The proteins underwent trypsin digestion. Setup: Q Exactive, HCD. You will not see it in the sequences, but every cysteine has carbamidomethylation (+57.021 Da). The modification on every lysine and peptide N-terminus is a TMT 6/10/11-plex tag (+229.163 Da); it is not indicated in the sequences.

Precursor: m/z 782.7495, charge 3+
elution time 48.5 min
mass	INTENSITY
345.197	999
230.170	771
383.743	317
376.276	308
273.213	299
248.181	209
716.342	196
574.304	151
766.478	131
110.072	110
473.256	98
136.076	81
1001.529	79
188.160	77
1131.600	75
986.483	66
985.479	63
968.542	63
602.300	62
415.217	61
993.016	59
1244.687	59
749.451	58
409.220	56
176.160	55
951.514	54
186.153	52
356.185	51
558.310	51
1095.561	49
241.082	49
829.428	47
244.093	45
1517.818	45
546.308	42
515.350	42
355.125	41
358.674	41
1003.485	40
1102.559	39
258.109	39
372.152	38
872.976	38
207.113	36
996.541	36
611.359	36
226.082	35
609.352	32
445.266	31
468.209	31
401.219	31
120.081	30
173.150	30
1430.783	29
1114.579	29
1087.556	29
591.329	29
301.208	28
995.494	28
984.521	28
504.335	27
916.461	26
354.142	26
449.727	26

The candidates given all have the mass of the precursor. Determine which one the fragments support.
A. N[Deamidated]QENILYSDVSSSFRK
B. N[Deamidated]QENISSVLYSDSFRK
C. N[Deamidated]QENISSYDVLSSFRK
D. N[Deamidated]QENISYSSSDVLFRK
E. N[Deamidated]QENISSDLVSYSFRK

Candidate B. For the b and y ions, the match counts are 11 for A, 18 for B, 14 for C, 11 for D and 14 for E.

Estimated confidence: 0.99
Assignments: 376.276 y1+; 766.478 y4+; 383.743 y4++; 968.542 y6+; 1131.600 y7+; 1244.687 y8+; 1430.783 y10+; 1517.818 y11+; 872.976 y13++; 1001.529 y15++; 345.197 b1+; 473.256 b2+; 602.300 b3+; 716.342 b4+; 829.428 b5+; 916.461 b6+; 1003.485 b7+; 1102.559 b8+; 515.350 y2-NH3+; 749.451 y4-NH3+; 951.514 y6-NH3+; 1114.579 y7-NH3+; 993.016 y15-NH3++; 985.479 b7-H2O+; 445.266 a2+; 574.304 a3+; 226.082 int. EN-H2O; 244.093 int. EN; 258.109 int. QE; 354.142 int. QEN-H2O; 372.152 int. QEN; 120.081 F immonium; 136.076 Y immonium; 230.170 whole tag; 986.483 b7-H2O+ 13C